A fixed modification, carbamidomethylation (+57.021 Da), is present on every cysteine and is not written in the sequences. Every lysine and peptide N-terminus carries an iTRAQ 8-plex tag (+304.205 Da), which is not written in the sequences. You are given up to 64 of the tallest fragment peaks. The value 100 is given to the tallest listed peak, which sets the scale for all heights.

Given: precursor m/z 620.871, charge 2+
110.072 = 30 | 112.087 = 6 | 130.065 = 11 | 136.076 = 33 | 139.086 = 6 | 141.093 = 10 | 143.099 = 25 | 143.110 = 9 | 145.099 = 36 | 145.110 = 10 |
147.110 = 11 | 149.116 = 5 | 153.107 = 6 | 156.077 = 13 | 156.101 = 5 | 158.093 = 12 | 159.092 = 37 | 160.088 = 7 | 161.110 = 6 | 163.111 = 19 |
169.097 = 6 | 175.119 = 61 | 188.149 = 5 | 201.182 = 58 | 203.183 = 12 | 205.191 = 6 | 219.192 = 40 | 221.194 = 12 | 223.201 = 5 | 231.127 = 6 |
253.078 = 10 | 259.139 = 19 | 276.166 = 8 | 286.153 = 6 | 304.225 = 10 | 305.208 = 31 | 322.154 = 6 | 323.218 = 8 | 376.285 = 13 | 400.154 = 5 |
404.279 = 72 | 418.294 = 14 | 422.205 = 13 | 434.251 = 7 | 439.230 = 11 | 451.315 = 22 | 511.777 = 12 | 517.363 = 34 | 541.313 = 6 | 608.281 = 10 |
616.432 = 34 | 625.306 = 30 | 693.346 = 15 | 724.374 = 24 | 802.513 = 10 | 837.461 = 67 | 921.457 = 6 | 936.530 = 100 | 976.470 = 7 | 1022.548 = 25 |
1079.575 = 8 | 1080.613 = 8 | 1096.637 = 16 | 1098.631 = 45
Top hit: VLVWYTR (confidence 0.99)
Calculated monoisotopic mass: 1239.7282 Da | Cleavage: one end was not made by the enzyme
Identified fragments:
110.072 = 30 "unknown" | 112.087 = 6 "immonium R-NH3" | 130.065 = 11 "unknown" | 136.076 = 33 "immonium Y" | 139.086 = 6 "unknown" | 141.093 = 10 "unknown" | 143.099 = 25 "unknown" | 143.110 = 9 "unknown" | 145.099 = 36 "unknown" | 145.110 = 10 "unknown" |
147.110 = 11 "unknown" | 149.116 = 5 "unknown" | 153.107 = 6 "unknown" | 156.077 = 13 "unknown" | 156.101 = 5 "unknown" | 158.093 = 12 "y1-NH3" | 159.092 = 37 "immonium W" | 160.088 = 7 "unknown" | 161.110 = 6 "unknown" | 163.111 = 19 "unknown" |
169.097 = 6 "unknown" | 175.119 = 61 "y1" | 188.149 = 5 "unknown" | 201.182 = 58 "unknown" | 203.183 = 12 "unknown" | 205.191 = 6 "unknown" | 219.192 = 40 "unknown" | 221.194 = 12 "unknown" | 223.201 = 5 "unknown" | 231.127 = 6 "unknown" |
253.078 = 10 "unknown" | 259.139 = 19 "y2-NH3" | 276.166 = 8 "y2" | 286.153 = 6 "internal VW" | 304.225 = 10 "unknown" | 305.208 = 31 "unknown" | 322.154 = 6 "unknown" | 323.218 = 8 "unknown" | 376.285 = 13 "a1" | 400.154 = 5 "unknown" |
404.279 = 72 "b1" | 418.294 = 14 "unknown" | 422.205 = 13 "y3-NH3" | 434.251 = 7 "unknown" | 439.230 = 11 "y3" | 451.315 = 22 "unknown" | 511.777 = 12 "unknown" | 517.363 = 34 "b2" | 541.313 = 6 "unknown" | 608.281 = 10 "y4-NH3" |
616.432 = 34 "b3" | 625.306 = 30 "y4" | 693.346 = 15 "unknown" | 724.374 = 24 "y5" | 802.513 = 10 "b4" | 837.461 = 67 "y6" | 921.457 = 6 "unknown" | 936.530 = 100 "unknown" | 976.470 = 7 "unknown" | 1022.548 = 25 "unknown" |
1079.575 = 8 "unknown" | 1080.613 = 8 "unknown" | 1096.637 = 16 "unknown" | 1098.631 = 45 "unknown"

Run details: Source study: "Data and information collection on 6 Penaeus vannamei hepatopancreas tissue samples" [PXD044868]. The sample is from Penaeus vannamei. The sample: material: hepatopancreas; treatment: white spot syndrome virus infection; time: 12 h post infection. The proteins were cleaved with trypsin. Acquisition was done on Q Exactive HF.